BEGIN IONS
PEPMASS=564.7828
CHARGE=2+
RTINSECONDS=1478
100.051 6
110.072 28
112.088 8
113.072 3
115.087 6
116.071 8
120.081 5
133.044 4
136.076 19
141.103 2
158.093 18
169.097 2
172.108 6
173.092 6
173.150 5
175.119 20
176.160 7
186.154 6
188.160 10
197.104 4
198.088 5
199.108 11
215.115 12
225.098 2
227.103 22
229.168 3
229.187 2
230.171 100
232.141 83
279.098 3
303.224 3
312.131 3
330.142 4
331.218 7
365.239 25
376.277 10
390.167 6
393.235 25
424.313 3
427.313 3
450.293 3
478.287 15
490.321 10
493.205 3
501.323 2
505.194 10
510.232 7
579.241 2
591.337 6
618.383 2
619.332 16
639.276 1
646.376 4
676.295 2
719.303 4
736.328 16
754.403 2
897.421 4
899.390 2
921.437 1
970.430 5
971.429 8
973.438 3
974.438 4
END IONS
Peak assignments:
m/z 175.12: y1 +R
m/z 232.14: y2 +G
m/z 510.23: y4 +YD
m/z 639.28: y5 +E
m/z 736.33: y6 +P
m/z 393.24: b1 +(tmt)-Y
m/z 619.33: b3 +PE
m/z 897.42: b5 +YD
m/z 158.09: y1-NH3
m/z 215.12: y2-NH3
m/z 330.14: y3-NH3
m/z 493.21: y4-NH3
m/z 719.30: y6-NH3
m/z 365.24: a1
m/z 591.34: a3
m/z 199.11: internal PE-CO
m/z 227.10: internal PE
m/z 279.10: internal YD
m/z 390.17: internal PEY
m/z 505.19: internal PEYD
m/z 112.09: imm R-NH3
m/z 136.08: imm Y
m/z 230.17: cleaved tag
Proposed peptide: (tmt)-YPEYDGR
Confidence: near certain
Calculated monoisotopic mass: 1127.5450 Da | Mass error: +5.3 ppm | Intensity explained: 67% | Backbone bonds with an ion: 5 of 6 | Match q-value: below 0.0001 | Observed mass: 1127.551 Da

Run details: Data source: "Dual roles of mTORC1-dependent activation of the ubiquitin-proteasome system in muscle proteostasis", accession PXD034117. The material is from Mus musculus. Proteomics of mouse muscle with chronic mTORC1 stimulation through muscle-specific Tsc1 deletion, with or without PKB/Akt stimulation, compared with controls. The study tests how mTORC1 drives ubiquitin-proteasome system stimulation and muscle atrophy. Sample details: material: skeletal muscle. Protein cleavage by trypsin. The spectra were recorded on Q Exactive HF.